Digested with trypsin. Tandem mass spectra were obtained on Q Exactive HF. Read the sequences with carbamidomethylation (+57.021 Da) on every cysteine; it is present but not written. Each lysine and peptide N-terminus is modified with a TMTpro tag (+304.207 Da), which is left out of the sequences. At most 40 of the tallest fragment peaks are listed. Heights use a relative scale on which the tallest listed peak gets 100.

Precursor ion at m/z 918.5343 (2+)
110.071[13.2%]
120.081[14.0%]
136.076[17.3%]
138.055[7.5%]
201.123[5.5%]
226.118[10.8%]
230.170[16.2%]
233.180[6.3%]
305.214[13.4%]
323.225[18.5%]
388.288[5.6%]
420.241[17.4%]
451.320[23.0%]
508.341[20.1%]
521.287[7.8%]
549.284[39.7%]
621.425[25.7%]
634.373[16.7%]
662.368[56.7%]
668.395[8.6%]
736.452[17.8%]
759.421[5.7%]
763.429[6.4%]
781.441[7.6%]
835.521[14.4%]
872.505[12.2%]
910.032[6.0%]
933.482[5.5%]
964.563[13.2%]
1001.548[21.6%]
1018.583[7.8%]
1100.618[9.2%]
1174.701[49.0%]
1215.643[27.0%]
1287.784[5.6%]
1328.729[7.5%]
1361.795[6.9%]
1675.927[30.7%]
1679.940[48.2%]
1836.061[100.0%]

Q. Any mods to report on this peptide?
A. None to report.

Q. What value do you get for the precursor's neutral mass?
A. The calculation (m/z − 1.00728) × 2 returns 1835.054 Da.

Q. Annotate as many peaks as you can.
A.
451.320 → y(1)+
508.341 → y(2)+
621.425 → y(3)+
736.452 → y(4)+
835.521 → y(5)+
964.563 → y(6)+
1174.701 → y(8)+
1287.784 → y(9)+
420.241 → b(1)+
549.284 → b(2)+
662.368 → b(3)+
759.421 → b(4)+
872.505 → b(5)+
1001.548 → b(6)+
1100.618 → b(7)+
1215.643 → b(8)+
1328.729 → b(9)+
521.287 → a(2)+
634.373 → a(3)+
1836.061 → parent+
305.214 → whole tag

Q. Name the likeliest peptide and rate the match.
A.
1. DELPIEVDLGK | 99%